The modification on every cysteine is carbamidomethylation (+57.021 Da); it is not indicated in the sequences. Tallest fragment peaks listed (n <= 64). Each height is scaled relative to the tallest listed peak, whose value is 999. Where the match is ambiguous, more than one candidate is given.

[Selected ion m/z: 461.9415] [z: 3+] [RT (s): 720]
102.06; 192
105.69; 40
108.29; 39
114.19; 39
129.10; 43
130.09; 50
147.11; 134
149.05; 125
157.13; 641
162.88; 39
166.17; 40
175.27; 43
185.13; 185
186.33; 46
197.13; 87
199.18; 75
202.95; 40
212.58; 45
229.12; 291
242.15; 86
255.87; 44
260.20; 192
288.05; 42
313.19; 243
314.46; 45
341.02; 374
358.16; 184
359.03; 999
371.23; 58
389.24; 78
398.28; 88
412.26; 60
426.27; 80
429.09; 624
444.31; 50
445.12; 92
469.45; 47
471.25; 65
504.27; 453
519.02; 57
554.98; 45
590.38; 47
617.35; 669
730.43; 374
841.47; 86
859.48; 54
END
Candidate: AIAGLVEILDELK [confident]
Modified residues: none; Elemental formula: C63H110N14O20; Calculated monoisotopic mass: 1382.8021 Da; Share of listed intensity explained: 57%; Measured neutral mass: 1382.803 Da
Fragment assignments: y5 at 617.35; a2 at 157.13; y4 at 504.27; y6 at 730.43; internal VE at 229.12; b4 at 313.19; imm E at 102.06; y2 at 260.20; b2 at 185.13; internal LDE at 358.16; y1 at 147.11; a5 at 398.28; y7-H2O at 841.47; internal IAG at 242.15; b5 at 426.27; y3 at 389.24; internal EILD at 471.25; y3-H2O at 371.23; y7 at 859.48; y1-NH3 at 130.09; y1-H2O at 129.10

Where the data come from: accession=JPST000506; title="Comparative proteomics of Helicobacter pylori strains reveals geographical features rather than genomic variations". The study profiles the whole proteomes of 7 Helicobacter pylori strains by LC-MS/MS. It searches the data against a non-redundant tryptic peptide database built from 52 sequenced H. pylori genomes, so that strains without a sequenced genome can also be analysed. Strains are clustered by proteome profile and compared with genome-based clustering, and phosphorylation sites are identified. Conditions of this sample: organism: Helicobacter pylori. Enzyme used for proteolysis: trypsin.